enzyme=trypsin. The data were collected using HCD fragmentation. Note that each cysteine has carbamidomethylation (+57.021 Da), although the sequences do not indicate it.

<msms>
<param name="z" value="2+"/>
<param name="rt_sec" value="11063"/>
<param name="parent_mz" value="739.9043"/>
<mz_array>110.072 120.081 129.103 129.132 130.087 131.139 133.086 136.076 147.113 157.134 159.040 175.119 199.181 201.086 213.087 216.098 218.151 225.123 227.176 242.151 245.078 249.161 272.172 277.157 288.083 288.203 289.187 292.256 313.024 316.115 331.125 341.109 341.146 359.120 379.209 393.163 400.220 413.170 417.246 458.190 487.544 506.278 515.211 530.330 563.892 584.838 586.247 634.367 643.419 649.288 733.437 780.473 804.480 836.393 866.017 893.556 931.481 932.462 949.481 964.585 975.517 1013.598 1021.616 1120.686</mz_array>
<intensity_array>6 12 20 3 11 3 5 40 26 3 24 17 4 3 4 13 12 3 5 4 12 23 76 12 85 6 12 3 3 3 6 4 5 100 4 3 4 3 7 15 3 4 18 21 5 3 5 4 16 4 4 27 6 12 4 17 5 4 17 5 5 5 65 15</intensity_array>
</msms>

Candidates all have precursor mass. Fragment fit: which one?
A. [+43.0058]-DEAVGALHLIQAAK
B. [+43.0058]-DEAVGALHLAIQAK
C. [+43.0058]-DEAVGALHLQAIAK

A, i.e. [+43.0058]-DEAVGALHLIQAAK.

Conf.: 99%
Assignments: 147.11 = y1; 218.15 = y2; 289.19 = y3; 417.25 = y4; 530.33 = y5; 643.42 = y6; 780.47 = y7; 893.56 = y8; 964.59 = y9; 1021.62 = y10; 1120.69 = y11; 159.04 = b1; 288.08 = b2; 359.12 = b3; 458.19 = b4; 515.21 = b5; 586.25 = b6; 836.39 = b8; 949.48 = b9; 129.10 = y1-H2O; 130.09 = y1-NH3; 400.22 = y4-NH3; 341.11 = b3-H2O; 331.13 = a3; 199.18 = LI-CO internal; 201.09 = EA internal; 227.18 = LI internal; 242.15 = IQ internal; 379.21 = GALH internal; 110.07 = imm(H)